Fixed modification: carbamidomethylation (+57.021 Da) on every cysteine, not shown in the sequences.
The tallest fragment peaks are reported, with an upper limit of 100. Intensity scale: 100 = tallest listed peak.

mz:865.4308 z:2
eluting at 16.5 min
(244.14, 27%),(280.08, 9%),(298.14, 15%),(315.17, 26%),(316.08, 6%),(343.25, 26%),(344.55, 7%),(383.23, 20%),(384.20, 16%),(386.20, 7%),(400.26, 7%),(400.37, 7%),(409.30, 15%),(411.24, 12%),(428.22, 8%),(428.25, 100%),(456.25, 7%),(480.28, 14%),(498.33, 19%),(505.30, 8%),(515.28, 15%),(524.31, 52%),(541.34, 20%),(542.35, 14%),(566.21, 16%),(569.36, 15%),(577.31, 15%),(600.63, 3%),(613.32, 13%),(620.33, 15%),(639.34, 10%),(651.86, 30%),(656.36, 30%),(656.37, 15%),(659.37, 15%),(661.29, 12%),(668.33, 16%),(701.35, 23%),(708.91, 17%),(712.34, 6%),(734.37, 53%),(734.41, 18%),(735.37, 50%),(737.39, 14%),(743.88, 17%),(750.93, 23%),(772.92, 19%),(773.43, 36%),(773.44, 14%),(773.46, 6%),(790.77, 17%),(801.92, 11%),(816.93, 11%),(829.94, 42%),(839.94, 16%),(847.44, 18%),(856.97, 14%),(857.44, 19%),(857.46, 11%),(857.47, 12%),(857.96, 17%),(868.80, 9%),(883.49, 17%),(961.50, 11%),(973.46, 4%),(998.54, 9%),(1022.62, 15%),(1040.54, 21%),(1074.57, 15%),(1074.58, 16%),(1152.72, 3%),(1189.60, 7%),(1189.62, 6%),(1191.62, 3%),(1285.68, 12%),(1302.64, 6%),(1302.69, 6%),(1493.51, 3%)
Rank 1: ANELIDLNINDDDKK (prob. 99%)
Calculated monoisotopic mass: 1728.8530 Da
Precursor mass error: -3.4 ppm
Explained intensity: 40%
Backbone bonds with an ion: 11 of 14
Organism: Saccharomyces cerevisiae
Precursor neutral mass: 1728.847 Da
Specificity: one end was not made by the enzyme
Matched peaks: 298.14 (b3-NH3), 315.17 (b3), 400.26 (a4), 411.24 (b4-NH3), 428.25 (b4), 505.30 (y4), 524.31 (b5-NH3), 541.34 (b5), 620.33 (y5), 639.34 (b6-NH3), 651.86 (y11++), 656.36 (b6), 734.37 (y6), 772.92 (y13++), 829.94 (y14++), 847.44 (y7), 883.49 (b8), 961.50 (y8), 1074.58 (y9), 1189.60 (y10), 1285.68 (y11-NH3), 1302.64 (y11)

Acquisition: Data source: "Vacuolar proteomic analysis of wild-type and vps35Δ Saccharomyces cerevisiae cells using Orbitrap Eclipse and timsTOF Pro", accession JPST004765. Sample species: Saccharomyces cerevisiae. The peptides come from proteins digested with trypsin. MS2 resolution: low (0.5 m/z tolerance).